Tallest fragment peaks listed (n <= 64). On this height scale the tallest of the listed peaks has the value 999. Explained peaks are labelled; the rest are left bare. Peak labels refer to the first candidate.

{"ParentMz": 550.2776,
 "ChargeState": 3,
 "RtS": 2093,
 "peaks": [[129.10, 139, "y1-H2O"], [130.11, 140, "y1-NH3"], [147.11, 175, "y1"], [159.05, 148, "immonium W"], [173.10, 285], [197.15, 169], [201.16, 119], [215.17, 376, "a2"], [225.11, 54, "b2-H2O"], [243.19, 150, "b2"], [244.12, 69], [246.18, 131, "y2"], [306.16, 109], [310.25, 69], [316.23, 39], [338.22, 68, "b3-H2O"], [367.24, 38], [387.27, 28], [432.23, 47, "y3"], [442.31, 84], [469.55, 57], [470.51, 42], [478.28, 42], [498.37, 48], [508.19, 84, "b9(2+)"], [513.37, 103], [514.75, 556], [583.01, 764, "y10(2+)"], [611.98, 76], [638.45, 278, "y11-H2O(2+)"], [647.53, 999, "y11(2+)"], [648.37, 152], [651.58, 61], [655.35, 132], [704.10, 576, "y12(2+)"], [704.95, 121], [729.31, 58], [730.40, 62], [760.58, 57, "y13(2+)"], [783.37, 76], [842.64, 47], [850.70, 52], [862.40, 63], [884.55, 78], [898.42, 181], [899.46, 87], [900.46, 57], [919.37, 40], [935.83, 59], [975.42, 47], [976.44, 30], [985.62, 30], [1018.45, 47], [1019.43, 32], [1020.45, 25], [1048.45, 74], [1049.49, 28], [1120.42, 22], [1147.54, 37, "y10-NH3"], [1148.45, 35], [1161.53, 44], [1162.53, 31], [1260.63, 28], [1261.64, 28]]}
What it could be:
1) ELIEGSRDDTTWVK - 99%
Chemical formula: C71H113N19O26
Monoisotopic mass: 1647.8104 Da
Precursor error: +0.3 ppm
Share of listed intensity explained: 53%
Bonds covered: 8 of 13
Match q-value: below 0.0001
Source protein: Microtubule-actin cross-linking factor 1, isoforms 6/7 (Macf1, Q69ZZ9)
Position in protein: 2644-2657
Taxon: Mus musculus
Precursor neutral mass: 1647.811 Da
Residues whose order the peaks leave open: G5-D9

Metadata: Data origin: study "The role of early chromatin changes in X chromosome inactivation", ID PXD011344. Organism of origin: Mus musculus. Conditions of this sample: strain: TX1072 female embryonic stem cell line or derived clone; material: embryonic stem cell nuclear extract; extract: anti-FLAG immunoprecipitation, on-bead digest. Digestion was done with trypsin. Recorded with HCD fragmentation (instrument: Orbitrap Fusion). Fragments were measured at unit resolution, so match them within 0.5 m/z.